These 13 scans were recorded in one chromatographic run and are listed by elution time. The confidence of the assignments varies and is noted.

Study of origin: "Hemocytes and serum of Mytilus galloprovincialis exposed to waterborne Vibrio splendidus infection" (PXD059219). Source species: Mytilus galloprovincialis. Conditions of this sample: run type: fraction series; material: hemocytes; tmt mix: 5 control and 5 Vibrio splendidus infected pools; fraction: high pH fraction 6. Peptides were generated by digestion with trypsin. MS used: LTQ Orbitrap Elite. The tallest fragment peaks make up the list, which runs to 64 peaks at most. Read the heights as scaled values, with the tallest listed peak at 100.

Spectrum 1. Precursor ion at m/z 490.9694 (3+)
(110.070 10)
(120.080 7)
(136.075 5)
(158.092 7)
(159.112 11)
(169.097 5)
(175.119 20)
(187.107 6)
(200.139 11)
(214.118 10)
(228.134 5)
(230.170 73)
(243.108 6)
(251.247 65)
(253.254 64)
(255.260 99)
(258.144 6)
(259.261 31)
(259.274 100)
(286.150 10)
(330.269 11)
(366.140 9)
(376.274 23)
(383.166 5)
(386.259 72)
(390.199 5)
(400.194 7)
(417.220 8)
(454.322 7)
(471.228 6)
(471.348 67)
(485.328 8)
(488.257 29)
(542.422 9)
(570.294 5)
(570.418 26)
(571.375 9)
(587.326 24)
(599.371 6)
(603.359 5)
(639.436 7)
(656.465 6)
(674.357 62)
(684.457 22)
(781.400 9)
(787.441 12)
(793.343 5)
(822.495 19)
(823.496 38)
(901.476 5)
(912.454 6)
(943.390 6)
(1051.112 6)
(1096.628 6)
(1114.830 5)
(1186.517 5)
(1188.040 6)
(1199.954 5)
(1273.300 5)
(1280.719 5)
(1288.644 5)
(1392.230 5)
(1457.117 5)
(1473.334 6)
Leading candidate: LK(tmt)VNISVANQR 0.99
Mods: a TMT 6/10/11-plex tag on K2; Elemental formula: C61[13C]4H116N19[15N]O18; Organism: Mytilus galloprovincialis
Assigned peaks:
- 175.12: y1 +R
- 417.22: y3 +NQ
- 488.26: y4 +A
- 587.33: y5 +V
- 674.36: y6 +S
- 787.44: y7 +I
- 901.48: y8 +N
- 471.35: b2 +LK(tmt)
- 570.42: b3 +V
- 684.46: b4 +N
- 158.09: y1-17
- 286.15: y2-17
- 400.19: y3-17
- 471.23: y4-17
- 570.29: y5-17
- 454.32: b2-17
- 542.42: a3
- 656.47: a4
- 258.14: int. SVA
- 571.38: int. K(tmt)VN
- 230.17: whole tag

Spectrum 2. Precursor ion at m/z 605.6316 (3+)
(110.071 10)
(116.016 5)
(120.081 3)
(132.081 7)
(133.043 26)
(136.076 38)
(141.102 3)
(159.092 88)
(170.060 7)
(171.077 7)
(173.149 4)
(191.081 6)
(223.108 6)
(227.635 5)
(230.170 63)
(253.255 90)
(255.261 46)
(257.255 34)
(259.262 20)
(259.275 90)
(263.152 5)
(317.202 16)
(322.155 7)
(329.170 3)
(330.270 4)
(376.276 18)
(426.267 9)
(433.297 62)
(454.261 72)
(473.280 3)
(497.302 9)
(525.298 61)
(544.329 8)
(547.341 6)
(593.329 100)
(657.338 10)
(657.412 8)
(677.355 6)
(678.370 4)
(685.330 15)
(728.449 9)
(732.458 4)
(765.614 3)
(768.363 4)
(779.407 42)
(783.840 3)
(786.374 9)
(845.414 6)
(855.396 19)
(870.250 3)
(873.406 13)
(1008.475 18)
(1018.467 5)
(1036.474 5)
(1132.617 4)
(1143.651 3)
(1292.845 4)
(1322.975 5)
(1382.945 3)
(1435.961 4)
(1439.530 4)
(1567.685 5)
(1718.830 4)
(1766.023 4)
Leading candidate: (tmt)-SHAC(cam)TSYWC(cam)GK(tmt) 0.99
Mods: a TMT 6/10/11-plex tag on the N-terminus, carbamidomethylation on C4, carbamidomethylation on C9 and a TMT 6/10/11-plex tag on K11; Elemental formula: C73[13C]8H121N19[15N]2O22S2
Assigned peaks:
- 376.28: y1 +K(tmt)
- 433.30: y2 +G
- 593.33: y3 +C(cam)
- 779.41: y4 +W
- 317.20: b1 +(tmt)-S
- 454.26: b2 +H
- 227.64: b2^2
- 525.30: b3 +A
- 263.15: b3^2
- 685.33: b4 +C(cam)
- 786.37: b5 +T
- 873.41: b6 +S
- 1036.47: b7 +Y
- 768.36: b5-18
- 855.40: b6-18
- 1018.47: b7-18
- 426.27: a2
- 497.30: a3
- 657.34: a4
- 845.41: a6
- 1008.48: a7
- 110.07: imm(H)
- 133.04: imm(C(cam))
- 136.08: imm(Y)
- 159.09: imm(W)
- 230.17: whole tag

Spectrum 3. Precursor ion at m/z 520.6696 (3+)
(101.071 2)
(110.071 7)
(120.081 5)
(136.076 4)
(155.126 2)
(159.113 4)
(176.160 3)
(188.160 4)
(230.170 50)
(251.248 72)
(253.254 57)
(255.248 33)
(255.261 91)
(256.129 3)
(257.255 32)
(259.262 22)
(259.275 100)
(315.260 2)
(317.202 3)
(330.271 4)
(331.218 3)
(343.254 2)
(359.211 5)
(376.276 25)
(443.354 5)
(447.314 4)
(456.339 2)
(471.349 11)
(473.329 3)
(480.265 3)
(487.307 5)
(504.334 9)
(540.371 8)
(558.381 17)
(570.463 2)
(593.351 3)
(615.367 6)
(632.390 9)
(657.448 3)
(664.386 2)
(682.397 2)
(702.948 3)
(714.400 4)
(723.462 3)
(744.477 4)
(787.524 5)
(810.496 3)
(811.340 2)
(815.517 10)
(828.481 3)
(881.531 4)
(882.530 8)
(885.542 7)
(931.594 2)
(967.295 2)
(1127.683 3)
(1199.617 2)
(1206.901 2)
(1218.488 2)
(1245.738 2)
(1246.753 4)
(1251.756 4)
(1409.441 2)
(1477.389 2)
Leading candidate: K(tmt)ISVSALQQK(tmt) 0.90; or (tmt)-KISVSALQQK(tmt) 0.05
The peaks do not settle the modification site.
Mods: a TMT 6/10/11-plex tag on K1 and a TMT 6/10/11-plex tag on K10; Elemental formula: C64[13C]8H128N16[15N]2O19; Organism: Mytilus galloprovincialis
Assigned peaks, taking the likeliest candidate:
- 376.28: y1 +K(tmt)
- 504.33: y2 +Q
- 632.39: y3 +Q
- 471.35: b2 +K(tmt)I
- 558.38: b3 +S
- 657.45: b4 +V
- 744.48: b5 +S
- 815.52: b6 +A
- 487.31: y2-17
- 615.37: y3-17
- 885.54: y6-18
- 593.35: y9-17^2
- 540.37: b3-18
- 330.27: a1
- 443.35: a2
- 787.52: a6
- 101.07: imm(Q)
- 230.17: whole tag

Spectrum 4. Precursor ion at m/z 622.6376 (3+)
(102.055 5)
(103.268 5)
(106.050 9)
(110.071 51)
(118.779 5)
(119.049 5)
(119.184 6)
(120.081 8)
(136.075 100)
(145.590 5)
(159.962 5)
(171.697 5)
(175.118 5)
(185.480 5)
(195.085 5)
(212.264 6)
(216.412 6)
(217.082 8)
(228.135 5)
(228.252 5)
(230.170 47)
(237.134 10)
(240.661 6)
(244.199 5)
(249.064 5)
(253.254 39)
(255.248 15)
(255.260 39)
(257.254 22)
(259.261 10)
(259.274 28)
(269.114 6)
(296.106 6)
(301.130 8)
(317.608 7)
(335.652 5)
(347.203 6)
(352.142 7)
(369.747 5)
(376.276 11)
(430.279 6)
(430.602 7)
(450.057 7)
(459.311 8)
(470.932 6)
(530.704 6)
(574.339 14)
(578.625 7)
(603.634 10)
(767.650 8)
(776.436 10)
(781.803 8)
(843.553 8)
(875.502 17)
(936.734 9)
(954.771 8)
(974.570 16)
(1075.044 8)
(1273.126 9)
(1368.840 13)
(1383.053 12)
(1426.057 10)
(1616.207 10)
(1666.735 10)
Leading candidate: K(tmt)TDTTVVHYC(cam)YYS 0.80
Assigned peaks:
- 106.05: y1 +S
- 269.11: y2 +Y
- 459.31: b2 +K(tmt)T
- 574.34: b3 +D
- 776.44: b5 +TT
- 875.50: b6 +V
- 974.57: b7 +V
- 110.07: imm(H)
- 136.08: imm(Y)
- 230.17: whole tag

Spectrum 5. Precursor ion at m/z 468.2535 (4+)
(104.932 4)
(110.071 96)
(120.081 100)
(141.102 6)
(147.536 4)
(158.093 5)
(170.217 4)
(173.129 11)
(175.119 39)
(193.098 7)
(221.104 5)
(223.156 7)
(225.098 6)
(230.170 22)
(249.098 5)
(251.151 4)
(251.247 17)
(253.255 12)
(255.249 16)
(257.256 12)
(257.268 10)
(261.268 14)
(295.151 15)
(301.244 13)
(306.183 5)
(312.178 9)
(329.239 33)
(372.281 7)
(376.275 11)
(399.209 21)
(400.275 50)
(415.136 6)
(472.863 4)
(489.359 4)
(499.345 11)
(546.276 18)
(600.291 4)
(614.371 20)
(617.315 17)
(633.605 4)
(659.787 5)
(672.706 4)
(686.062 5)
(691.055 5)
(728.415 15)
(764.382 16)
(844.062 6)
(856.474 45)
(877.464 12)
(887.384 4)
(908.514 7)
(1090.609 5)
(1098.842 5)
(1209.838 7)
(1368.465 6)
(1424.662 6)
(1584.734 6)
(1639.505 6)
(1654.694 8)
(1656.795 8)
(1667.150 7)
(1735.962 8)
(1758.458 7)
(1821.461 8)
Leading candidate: (tmt)-VAVN(deam)NQHLFAFSHR 0.95
Mods: a TMT 6/10/11-plex tag on the N-terminus and deamidation on N4; Elemental formula: C82[13C]4H129N24[15N]O22; Organism: Mytilus galloprovincialis
Assigned peaks:
- 175.12: y1 +R
- 312.18: y2 +H
- 399.21: y3 +S
- 546.28: y4 +F
- 617.32: y5 +A
- 764.38: y6 +F
- 877.46: y7 +L
- 329.24: b1 +(tmt)-V
- 400.28: b2 +A
- 499.35: b3 +V
- 614.37: b4 +N(deam)
- 728.42: b5 +N
- 856.47: b6 +Q
- 158.09: y1-17
- 295.15: y2-17
- 600.29: y5-17
- 301.24: a1
- 372.28: a2
- 223.16: int. HL-28
- 225.10: int. SH
- 251.15: int. HL
- 110.07: imm(H)
- 120.08: imm(F)
- 230.17: whole tag

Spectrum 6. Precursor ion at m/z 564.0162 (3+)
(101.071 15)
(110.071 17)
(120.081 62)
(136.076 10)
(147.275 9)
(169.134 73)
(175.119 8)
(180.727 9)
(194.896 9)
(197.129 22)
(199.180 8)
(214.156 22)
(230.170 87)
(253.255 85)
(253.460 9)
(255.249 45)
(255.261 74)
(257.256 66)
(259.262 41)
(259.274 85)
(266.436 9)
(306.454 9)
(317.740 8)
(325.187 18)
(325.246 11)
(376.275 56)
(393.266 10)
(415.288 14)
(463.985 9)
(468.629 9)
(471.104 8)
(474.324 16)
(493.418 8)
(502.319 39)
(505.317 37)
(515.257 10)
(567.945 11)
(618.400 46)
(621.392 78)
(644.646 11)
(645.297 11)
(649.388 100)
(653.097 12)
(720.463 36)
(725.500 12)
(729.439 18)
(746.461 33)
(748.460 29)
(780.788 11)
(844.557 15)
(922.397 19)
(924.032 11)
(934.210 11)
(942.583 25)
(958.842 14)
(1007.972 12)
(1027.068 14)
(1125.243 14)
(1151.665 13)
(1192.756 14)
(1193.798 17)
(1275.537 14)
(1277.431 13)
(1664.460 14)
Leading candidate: K(tmt)GSFVPVQLEK(tmt) 0.98
Mods: a TMT 6/10/11-plex tag on K1 and a TMT 6/10/11-plex tag on K11; Elemental formula: C73[13C]8H134N16[15N]2O20; Organism: Mytilus galloprovincialis
Assigned peaks:
- 376.28: y1 +K(tmt)
- 505.32: y2 +E
- 618.40: y3 +L
- 746.46: y4 +Q
- 942.58: y6 +PV
- 415.29: b2 +K(tmt)G
- 502.32: b3 +S
- 649.39: b4 +F
- 748.46: b5 +V
- 729.44: y4-17
- 474.32: a3
- 621.39: a4
- 720.46: a5
- 325.19: int. PVQ
- 101.07: imm(Q)
- 120.08: imm(F)
- 230.17: whole tag

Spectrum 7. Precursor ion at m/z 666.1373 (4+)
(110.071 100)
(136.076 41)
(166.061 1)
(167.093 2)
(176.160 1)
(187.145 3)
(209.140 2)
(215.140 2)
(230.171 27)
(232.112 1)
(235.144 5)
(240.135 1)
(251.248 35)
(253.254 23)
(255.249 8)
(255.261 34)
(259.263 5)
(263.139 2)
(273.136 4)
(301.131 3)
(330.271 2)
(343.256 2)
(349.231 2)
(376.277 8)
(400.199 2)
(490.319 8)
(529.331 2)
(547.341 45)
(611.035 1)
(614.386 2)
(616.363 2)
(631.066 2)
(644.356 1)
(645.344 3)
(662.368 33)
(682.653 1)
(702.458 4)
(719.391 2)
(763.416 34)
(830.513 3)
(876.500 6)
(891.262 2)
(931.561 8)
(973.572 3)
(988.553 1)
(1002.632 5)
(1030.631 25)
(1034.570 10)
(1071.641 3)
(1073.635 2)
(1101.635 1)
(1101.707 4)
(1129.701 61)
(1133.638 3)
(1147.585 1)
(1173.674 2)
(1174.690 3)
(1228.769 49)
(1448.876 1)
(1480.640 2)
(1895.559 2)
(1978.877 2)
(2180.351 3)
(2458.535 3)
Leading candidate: (tmt)-K(tmt)DQTVVVHYVGTLTN(deam)GNK(tmt) 0.99
Mods: a TMT 6/10/11-plex tag on the N-terminus, a TMT 6/10/11-plex tag on K1, deamidation on N15 and a TMT 6/10/11-plex tag on K18; Elemental formula: C110[13C]12H200N27[15N]3O35; Organism: Mytilus galloprovincialis
Assigned peaks:
- 376.28: y1 +K(tmt)
- 490.32: y2 +N
- 547.34: y3 +G
- 662.37: y4 +N(deam)
- 763.42: y5 +T
- 876.50: y6 +L
- 1034.57: y8 +GT
- 1133.64: y9 +V
- 702.46: b2 +(tmt)-K(tmt)D
- 830.51: b3 +Q
- 931.56: b4 +T
- 1030.63: b5 +V
- 1129.70: b6 +V
- 1228.77: b7 +V
- 529.33: y3-18
- 644.36: y4-18
- 645.34: y4-17
- 1002.63: a5
- 1101.71: a6
- 187.15: int. TL-28
- 215.14: int. TL
- 235.14: int. YV-28
- 263.14: int. YV
- 273.14: int. HY-28
- 301.13: int. HY
- 400.20: int. VHY
- 110.07: imm(H)
- 136.08: imm(Y)
- 230.17: whole tag

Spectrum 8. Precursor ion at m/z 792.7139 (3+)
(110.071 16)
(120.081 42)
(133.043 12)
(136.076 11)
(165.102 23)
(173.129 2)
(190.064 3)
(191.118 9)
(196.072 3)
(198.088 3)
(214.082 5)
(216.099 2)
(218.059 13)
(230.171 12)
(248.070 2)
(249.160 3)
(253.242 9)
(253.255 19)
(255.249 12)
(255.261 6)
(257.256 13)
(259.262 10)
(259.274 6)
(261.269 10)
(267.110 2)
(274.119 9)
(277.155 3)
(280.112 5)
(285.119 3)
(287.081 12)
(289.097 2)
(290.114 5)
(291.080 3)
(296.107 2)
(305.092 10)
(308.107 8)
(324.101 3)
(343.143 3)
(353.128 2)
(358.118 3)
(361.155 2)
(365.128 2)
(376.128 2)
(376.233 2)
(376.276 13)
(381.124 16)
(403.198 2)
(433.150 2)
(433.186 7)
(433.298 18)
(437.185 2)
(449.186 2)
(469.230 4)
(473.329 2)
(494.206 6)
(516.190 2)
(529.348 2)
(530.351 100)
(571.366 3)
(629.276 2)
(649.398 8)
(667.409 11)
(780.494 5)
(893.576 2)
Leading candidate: FC(cam)GSAGC(cam)SLYGC(cam)YLLHPGK(tmt) 0.90
Mods: carbamidomethylation on C2, carbamidomethylation on C7, carbamidomethylation on C12 and a TMT 6/10/11-plex tag on K19; Elemental formula: C102[13C]4H159N26[15N]O29S3
Assigned peaks:
- 376.28: y1 +K(tmt)
- 433.30: y2 +G
- 530.35: y3 +P
- 667.41: y4 +H
- 780.49: y5 +L
- 893.58: y6 +L
- 308.11: b2 +FC(cam)
- 365.13: b3 +G
- 649.40: y4-18
- 280.11: a2
- 190.06: int. C(cam)G-28
- 198.09: int. GSA-18
- 216.10: int. GSA
- 218.06: int. C(cam)G
- 248.07: int. C(cam)S
- 249.16: int. LY-28
- 277.16: int. LY
- 287.08: int. C(cam)GS-18
- 289.10: int. AGC(cam)
- 296.11: int. C(cam)Y-28
- 305.09: int. C(cam)GS
- 324.10: int. C(cam)Y
- 343.14: int. C(cam)SL-18
- 361.16: int. C(cam)SL
- 376.13: int. C(cam)GSA
- 381.12: int. YGC(cam)
- 437.19: int. C(cam)YL
- 494.21: int. LYGC(cam)
- 110.07: imm(H)
- 120.08: imm(F)
- 133.04: imm(C(cam))
- 136.08: imm(Y)
- 230.17: whole tag

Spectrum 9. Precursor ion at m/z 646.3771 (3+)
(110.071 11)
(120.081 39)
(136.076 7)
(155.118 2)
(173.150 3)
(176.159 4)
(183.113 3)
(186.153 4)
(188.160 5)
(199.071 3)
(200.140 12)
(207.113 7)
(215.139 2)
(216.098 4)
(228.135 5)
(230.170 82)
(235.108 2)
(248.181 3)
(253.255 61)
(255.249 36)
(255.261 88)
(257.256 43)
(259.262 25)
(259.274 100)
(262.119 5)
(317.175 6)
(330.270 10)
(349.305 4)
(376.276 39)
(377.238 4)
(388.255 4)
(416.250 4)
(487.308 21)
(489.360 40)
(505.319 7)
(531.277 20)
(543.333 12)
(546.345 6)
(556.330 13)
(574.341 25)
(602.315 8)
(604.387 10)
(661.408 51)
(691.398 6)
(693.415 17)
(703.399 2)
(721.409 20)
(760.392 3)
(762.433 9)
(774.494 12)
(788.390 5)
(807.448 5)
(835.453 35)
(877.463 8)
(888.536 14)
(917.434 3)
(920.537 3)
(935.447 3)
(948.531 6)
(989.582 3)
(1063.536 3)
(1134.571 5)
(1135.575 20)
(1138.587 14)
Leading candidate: K(tmt)ESFNLTNLGDLK(tmt) 0.98
Mods: a TMT 6/10/11-plex tag on K1 and a TMT 6/10/11-plex tag on K13; Elemental formula: C81[13C]8H147N19[15N]2O26; Organism: Mytilus galloprovincialis
Assigned peaks:
- 376.28: y1 +K(tmt)
- 489.36: y2 +L
- 604.39: y3 +D
- 661.41: y4 +G
- 774.49: y5 +L
- 888.54: y6 +N
- 989.58: y7 +T
- 487.31: b2 +K(tmt)E
- 574.34: b3 +S
- 721.41: b4 +F
- 835.45: b5 +N
- 948.53: b6 +L
- 556.33: b3-18
- 703.40: b4-18
- 330.27: a1
- 546.35: a3
- 693.42: a4
- 920.54: a6
- 120.08: imm(F)
- 230.17: whole tag

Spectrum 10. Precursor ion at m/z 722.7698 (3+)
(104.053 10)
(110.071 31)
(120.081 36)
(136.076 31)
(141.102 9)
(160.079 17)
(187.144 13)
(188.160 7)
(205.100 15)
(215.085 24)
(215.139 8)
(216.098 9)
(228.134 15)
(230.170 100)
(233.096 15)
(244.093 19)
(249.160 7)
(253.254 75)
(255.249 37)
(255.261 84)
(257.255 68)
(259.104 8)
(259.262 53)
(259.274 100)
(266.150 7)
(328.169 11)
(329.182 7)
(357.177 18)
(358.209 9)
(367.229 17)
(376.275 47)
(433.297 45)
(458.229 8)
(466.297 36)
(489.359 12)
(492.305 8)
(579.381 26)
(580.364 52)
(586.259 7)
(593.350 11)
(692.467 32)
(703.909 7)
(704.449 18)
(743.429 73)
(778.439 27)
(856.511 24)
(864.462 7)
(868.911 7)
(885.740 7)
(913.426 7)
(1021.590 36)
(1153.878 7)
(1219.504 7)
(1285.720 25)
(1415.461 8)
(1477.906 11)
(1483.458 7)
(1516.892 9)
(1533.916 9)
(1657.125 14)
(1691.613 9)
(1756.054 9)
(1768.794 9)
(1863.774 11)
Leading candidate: (tmt)-HVIIVDDLVQTGGTLK(tmt) 0.99
Mods: a TMT 6/10/11-plex tag on the N-terminus and a TMT 6/10/11-plex tag on K16; Elemental formula: C92[13C]8H170N22[15N]2O28; Organism: Mytilus galloprovincialis
Assigned peaks:
- 376.28: y1 +K(tmt)
- 489.36: y2 +L
- 704.45: y5 +GGT
- 367.23: b1 +(tmt)-H
- 466.30: b2 +V
- 579.38: b3 +I
- 692.47: b4 +I
- 1021.59: b7 +VDD
- 110.07: imm(H)
- 230.17: whole tag

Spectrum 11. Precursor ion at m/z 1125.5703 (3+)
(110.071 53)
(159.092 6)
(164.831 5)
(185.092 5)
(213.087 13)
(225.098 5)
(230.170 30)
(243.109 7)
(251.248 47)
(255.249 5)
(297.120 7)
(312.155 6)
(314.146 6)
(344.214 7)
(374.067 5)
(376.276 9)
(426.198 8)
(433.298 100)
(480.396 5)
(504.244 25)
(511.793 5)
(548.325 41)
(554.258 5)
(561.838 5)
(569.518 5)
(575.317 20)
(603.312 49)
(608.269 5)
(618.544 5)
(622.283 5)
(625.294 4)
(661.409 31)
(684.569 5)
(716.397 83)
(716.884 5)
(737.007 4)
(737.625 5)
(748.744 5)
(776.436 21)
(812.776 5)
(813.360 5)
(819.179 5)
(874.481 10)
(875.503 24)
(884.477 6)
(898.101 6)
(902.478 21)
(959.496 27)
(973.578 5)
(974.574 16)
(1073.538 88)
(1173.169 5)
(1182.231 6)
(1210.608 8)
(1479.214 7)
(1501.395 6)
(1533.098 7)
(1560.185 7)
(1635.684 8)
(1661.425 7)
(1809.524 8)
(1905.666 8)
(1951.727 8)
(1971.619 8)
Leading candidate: (tmt)-NC(cam)VIWGNHSSTQYPDVNQAVVDLN(deam)GK(tmt) 0.99
Mods: a TMT 6/10/11-plex tag on the N-terminus, carbamidomethylation on C2, deamidation on N24 and a TMT 6/10/11-plex tag on K26; Elemental formula: C141[13C]8H230N38[15N]2O47S; Organism: Mytilus galloprovincialis
Assigned peaks:
- 376.28: y1 +K(tmt)
- 433.30: y2 +G
- 548.33: y3 +N(deam)
- 661.41: y4 +L
- 776.44: y5 +D
- 875.50: y6 +V
- 974.57: y7 +V
- 344.21: b1 +(tmt)-N
- 504.24: b2 +C(cam)
- 603.31: b3 +V
- 716.40: b4 +I
- 902.48: b5 +W
- 959.50: b6 +G
- 1073.54: b7 +N
- 1210.61: b8 +H
- 575.32: a3
- 874.48: a5
- 185.09: int. PD-28
- 213.09: int. PD
- 225.10: int. HS
- 243.11: int. NQ
- 312.16: int. PDV
- 314.15: int. NQA
- 426.20: int. PDVN
- 554.26: int. PDVNQ
- 625.29: int. PDVNQA
- 110.07: imm(H)
- 159.09: imm(W)
- 230.17: whole tag

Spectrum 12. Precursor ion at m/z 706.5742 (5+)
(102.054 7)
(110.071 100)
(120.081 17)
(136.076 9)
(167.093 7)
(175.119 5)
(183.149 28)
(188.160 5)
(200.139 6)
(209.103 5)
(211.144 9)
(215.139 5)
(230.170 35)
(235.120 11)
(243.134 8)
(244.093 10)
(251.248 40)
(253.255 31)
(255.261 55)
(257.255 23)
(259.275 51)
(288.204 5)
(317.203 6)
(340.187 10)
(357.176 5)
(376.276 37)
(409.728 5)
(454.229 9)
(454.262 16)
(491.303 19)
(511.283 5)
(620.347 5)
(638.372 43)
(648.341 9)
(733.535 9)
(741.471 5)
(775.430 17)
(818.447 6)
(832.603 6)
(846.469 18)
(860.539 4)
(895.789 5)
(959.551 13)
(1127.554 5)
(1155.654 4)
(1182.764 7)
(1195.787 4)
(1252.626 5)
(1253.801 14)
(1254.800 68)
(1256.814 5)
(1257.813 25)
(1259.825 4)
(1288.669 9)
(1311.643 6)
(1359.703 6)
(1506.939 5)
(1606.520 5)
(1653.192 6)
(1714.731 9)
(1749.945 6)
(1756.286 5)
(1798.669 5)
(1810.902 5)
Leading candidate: (tmt)-SHH(cam)VAFSAELTHPIENIAAEEIAHFDK(tmt) 0.55; or (tmt)-SH(cam)HVAFSAELTHPIENIAAEEIAHFDK(tmt) 0.20
The peaks do not settle the modification site.
Assigned peaks, taking the likeliest candidate:
- 376.28: y1 +K(tmt)
- 491.30: y2 +D
- 638.37: y3 +F
- 775.43: y4 +H
- 846.47: y5 +A
- 959.55: y6 +I
- 1288.67: y9 +AEE
- 1359.70: y10 +A
- 317.20: b1 +(tmt)-S
- 454.26: b2 +H
- 648.34: b3 +H(cam)
- 818.45: b5 +VA
- 409.73: b5^2
- 1252.63: b9
- 620.35: a3
- 340.19: int. PIE
- 357.18: int. IEN
- 454.23: int. PIEN
- 102.05: imm(E)
- 110.07: imm(H)
- 120.08: imm(F)
- 230.17: whole tag

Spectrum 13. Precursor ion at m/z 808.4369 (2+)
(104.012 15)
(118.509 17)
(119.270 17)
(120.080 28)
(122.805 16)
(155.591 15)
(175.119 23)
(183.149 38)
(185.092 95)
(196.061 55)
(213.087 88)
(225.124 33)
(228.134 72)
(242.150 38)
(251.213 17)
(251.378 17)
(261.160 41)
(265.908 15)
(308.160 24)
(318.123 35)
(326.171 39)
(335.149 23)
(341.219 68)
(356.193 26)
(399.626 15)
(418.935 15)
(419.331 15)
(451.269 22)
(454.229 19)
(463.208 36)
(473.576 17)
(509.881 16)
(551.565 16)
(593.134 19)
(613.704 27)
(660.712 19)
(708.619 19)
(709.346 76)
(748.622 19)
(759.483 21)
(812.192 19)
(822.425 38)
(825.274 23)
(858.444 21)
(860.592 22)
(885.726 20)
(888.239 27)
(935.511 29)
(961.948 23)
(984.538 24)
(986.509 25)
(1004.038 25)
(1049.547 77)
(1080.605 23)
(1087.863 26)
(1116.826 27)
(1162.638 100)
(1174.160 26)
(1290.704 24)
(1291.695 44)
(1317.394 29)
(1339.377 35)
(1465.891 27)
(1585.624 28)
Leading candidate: DPIQLNLLFVQC(cam)R 0.99
Mods: carbamidomethylation on C12; Elemental formula: C72H118N20O20S; Organism: Mytilus galloprovincialis
Assigned peaks:
- 175.12: y1 +R
- 335.15: y2 +C(cam)
- 463.21: y3 +Q
- 709.35: y5 +FV
- 822.43: y6 +L
- 935.51: y7 +L
- 1049.55: y8 +N
- 1162.64: y9 +L
- 1290.70: y10 +Q
- 213.09: b2 +DP
- 326.17: b3 +I
- 454.23: b4 +Q
- 318.12: y2-17
- 308.16: b3-18
- 185.09: a2
- 341.22: int. LNL
- 356.19: int. QLN
- 120.08: imm(F)